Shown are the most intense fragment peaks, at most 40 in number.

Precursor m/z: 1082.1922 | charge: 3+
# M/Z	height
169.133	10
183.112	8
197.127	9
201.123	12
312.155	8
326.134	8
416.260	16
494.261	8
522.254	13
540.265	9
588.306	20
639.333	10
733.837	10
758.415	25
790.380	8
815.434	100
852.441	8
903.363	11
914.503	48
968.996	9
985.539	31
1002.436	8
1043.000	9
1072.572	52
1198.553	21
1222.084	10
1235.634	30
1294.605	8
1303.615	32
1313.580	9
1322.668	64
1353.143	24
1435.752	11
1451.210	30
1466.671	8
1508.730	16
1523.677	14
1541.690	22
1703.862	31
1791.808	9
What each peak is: y3 = 416.260 | y5 = 588.306 | y7 = 758.415 | y8 = 815.434 | y9 = 914.503 | y10 = 985.539 | y11 = 1072.572 | y12 = 1235.634 | y13 = 1322.668 | y14 = 1435.752 | y17 = 1703.862 | y17++ = 852.441 | y20++ = 1043.000 | y23++ = 1222.084 | y24++ = 1303.615 | y25++ = 1353.143 | y27++ = 1451.210 | y28++ = 1508.730 | b5 = 540.265 | b6 = 639.333 | b13 = 1541.690 | y24-H2O++ = 1294.605 | b3-H2O = 326.134 | b5-H2O = 522.254 | b13-H2O = 1523.677 | b16-H2O = 1791.808 | a2 = 201.123 | PV-CO internal = 169.133 | PV internal = 197.127 | VDP internal = 312.155
Putative IDs:
  EVDPVVYNMLHEDPGNISYSAVGGLGDQIR (almost certain, 99%)
Modified residues: none
Error: +1.3 ppm
Explained intensity: 87%
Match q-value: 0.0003
Observed mass: 3243.555 Da
Order not shown by the fragments: E1-V2, P4-V5, N8-L10, H11-D13, P14-N16, G24-L25, G26-D27, Q28-R30

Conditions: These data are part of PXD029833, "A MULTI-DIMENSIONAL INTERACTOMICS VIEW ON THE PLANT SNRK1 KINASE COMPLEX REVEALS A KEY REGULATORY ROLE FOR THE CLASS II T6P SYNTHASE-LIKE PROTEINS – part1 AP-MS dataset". The sample is from Arabidopsis thaliana. The study maps the protein interaction landscape of the plant SnRK1 kinase complex in Arabidopsis. This part holds affinity purification–mass spectrometry runs of GSrhino-tagged SnRK1 subunits and interactors, expressed in cell cultures or seedlings, with some experiments using DSP cross-linking or digitonin. Digest: trypsin.